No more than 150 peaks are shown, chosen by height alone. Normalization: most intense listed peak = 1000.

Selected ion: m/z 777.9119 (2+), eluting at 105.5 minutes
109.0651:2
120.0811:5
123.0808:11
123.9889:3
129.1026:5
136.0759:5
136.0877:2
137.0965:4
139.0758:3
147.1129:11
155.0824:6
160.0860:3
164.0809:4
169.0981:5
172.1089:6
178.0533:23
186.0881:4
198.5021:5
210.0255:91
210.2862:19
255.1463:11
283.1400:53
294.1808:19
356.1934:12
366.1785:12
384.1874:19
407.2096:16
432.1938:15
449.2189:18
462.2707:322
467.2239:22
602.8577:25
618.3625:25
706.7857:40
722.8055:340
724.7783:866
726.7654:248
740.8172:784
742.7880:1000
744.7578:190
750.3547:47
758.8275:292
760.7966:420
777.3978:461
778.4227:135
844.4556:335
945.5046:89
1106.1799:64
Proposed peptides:
  [Acetyl]-ALPGQTTPEGVPAFK, probability 90%
PTMs: acetylation on the N-terminus
Formula: C71H111N17O22
Precursor mass error: +0.2 ppm
Matched intensity: 13%
Bond coverage: 6 of 14
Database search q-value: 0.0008
Protein: GTP-binding nuclear protein (CHLRE_03g191050v5, A8IRX5)
Protein's organism: Chlamydomonas reinhardtii
Order not fixed by the main ion series: A1-T6, P8-E9, G10-V11, P12-A13
Fragment matches: 147.1129 y1, 294.1808 y2, 462.2707 y4, 618.3625 y6, 844.4556 y8, 945.5046 y9, 129.1026 y1-H2O, 120.0811 imm(F)

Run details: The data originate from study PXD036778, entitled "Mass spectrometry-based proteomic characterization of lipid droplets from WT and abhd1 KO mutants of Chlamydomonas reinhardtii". The sample was sourced from Chlamydomonas reinhardtii. Conditions of this sample: material: isolated lipid droplets; treatment: nitrogen starvation; genotype: wild type. Digestion protease: trypsin. Measurements were performed with Q Exactive HF as the instrument.